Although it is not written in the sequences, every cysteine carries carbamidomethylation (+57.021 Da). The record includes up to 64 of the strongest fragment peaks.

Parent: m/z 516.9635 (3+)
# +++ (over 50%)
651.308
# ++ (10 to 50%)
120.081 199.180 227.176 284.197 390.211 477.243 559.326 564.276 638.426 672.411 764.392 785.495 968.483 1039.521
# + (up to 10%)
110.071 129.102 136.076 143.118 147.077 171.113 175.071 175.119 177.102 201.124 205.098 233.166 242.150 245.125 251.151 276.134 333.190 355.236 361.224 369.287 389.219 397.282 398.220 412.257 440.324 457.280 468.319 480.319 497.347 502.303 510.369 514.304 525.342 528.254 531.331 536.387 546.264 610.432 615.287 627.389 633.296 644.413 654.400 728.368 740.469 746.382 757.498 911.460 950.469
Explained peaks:
- 651.308: y7
- 564.276: y6
- 120.081: immonium F
- 477.243: y5
- 199.180: a2
- 390.211: y4
- 764.392: y8
- 284.197: b3
- 968.483: y10
- 785.495: b8
- 638.426: b7
- 227.176: b2
- 1039.521: y11
- 633.296: y7-H2O
- 175.119: y1
- 397.282: b4
- 610.432: a7
- 355.236: int. GLLA
- 369.287: a4
- 911.460: y9
- 389.219: int. LAGF
- 757.498: a8
- 171.113: int. LG
- 245.125: y2-NH3
- 333.190: y3
- 746.382: y8-H2O
- 201.124: int. LS
- 175.071: int. SS
- 242.150: int. LAG
- 510.369: b5
- 276.134: int. AGF
- 950.469: y10-H2O
- 143.118: int. LG-CO
- 546.264: y6-H2O
- 177.102: int. GF-CO
- 205.098: int. GF
- 147.077: int. SS-CO
Likeliest peptide: ILGLLAGFLSSSGASR, low; IIGLLAGFLSSSGASR, low
Measured neutral mass: 1547.869 Da

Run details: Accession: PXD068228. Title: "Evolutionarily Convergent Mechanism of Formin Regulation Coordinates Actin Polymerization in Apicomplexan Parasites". Taxonomy: Toxoplasma gondii ME49. Conditions of this sample: strain: ME49; extract: in-gel tryptic digest. Protease for the digest: trypsin. Instrument for these spectra: Orbitrap Eclipse.